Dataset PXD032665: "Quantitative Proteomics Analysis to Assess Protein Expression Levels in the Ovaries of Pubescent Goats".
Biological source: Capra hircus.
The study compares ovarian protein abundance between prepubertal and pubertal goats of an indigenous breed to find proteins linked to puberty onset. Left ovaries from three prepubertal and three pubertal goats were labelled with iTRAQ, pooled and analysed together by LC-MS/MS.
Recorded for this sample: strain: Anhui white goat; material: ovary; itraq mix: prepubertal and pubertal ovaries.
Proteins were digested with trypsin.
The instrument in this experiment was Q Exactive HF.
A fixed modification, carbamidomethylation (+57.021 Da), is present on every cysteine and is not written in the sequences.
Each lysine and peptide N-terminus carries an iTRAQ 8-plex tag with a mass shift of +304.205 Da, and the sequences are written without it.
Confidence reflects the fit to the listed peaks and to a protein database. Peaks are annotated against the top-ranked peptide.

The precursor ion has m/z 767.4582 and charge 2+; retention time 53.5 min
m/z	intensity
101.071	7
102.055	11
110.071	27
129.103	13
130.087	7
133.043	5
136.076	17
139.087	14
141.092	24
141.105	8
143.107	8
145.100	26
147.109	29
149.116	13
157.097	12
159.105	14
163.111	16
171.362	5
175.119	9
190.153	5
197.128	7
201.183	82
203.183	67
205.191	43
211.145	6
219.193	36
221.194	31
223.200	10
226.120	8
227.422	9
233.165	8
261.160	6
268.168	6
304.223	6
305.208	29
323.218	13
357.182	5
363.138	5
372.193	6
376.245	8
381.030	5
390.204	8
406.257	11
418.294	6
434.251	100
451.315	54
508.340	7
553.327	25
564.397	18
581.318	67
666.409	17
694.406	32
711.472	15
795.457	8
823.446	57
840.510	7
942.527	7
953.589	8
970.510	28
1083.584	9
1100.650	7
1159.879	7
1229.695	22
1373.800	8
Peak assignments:
- 451.32: y1
- 564.40: y2
- 711.47: y3
- 840.51: y4
- 953.59: y5
- 1100.65: y6
- 434.25: b1
- 581.32: b2
- 694.41: b3
- 823.45: b4
- 970.51: b5
- 1083.58: b6
- 406.26: a1
- 553.33: a2
- 666.41: a3
- 102.06: Imm-E
- 305.21: cleaved tag
Interpretation: EFIEFLK, probability 99%
Modified residues: only the fixed ones
Chemical formula: C60[13C]14H116N14[15N]2O18
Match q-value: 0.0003
Residues the ladder does not order: none